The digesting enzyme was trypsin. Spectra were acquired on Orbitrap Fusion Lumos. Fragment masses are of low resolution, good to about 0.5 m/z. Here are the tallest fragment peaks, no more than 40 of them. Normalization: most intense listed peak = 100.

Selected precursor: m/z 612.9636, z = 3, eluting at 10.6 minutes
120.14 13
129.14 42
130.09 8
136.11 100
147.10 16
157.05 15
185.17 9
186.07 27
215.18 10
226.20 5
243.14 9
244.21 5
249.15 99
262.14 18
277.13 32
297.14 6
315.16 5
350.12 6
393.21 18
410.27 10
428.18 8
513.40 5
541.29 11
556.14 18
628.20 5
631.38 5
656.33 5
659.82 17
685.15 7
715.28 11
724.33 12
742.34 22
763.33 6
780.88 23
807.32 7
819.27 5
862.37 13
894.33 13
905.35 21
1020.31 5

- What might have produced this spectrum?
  {"IYLEGKIDYGEYMDK": "99%"}

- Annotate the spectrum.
  147.10 -> y1+; 262.14 -> y2+; 393.21 -> y3+; 556.14 -> y4+; 685.15 -> y5+; 742.34 -> y6+; 905.35 -> y7+; 1020.31 -> y8+; 631.38 -> y10++; 659.82 -> y11++; 780.88 -> y13++; 862.37 -> y14++; 277.13 -> b2+; 129.14 -> y1-H2O+; 715.28 -> y12-H2O++; 249.15 -> a2+; 724.33 -> y12++ or y6-H2O+; 136.11 -> Y immonium

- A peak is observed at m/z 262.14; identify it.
  The peak at m/z 262.14 is the ion y2+, which here means the last 2 residues (DK), charge 1+.

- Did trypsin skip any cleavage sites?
  1 found, after K6.